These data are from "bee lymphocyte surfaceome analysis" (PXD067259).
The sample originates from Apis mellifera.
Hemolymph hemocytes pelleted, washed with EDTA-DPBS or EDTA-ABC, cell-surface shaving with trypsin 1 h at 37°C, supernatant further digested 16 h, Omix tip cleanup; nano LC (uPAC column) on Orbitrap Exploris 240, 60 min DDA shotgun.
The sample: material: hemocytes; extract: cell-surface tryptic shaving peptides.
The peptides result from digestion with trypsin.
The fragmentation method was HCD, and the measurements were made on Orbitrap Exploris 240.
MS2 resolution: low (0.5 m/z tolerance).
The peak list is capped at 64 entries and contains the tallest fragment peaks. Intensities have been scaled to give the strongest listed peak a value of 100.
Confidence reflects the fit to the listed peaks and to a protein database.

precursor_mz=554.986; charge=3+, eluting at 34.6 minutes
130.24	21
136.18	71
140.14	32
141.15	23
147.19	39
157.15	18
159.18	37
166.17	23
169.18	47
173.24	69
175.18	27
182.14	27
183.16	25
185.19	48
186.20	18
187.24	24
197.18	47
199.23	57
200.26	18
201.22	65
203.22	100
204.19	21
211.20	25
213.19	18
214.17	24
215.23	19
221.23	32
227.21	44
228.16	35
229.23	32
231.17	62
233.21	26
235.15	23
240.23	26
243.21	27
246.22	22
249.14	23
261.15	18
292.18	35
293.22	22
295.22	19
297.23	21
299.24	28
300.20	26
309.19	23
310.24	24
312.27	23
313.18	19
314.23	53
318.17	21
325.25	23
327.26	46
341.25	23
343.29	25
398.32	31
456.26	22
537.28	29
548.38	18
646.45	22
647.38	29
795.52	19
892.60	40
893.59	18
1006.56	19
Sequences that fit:
1. TESILINPHEAIVVK, 99%
Formula: C75H127N19O23
Calculated monoisotopic mass: 1661.9352 Da
Matched intensity: 25%
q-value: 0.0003
Protein match: Probable Ufm1-specific protease 2 (413447, A0A7M7GNJ1)
Position in protein: 369-383
Species: Apis mellifera
Observed mass: 1661.936 Da
Order not shown by the fragments: T1-E2, H9-I12
Peak annotations:
147.19  y1
173.24  y3^2
203.22  a2
213.19  b2-H2O
231.17  b2
246.22  y2
318.17  b3
327.26  y3-H2O
398.32  y7^2
795.52  y7
892.60  y8
893.59  y8 isotope
1006.56  y9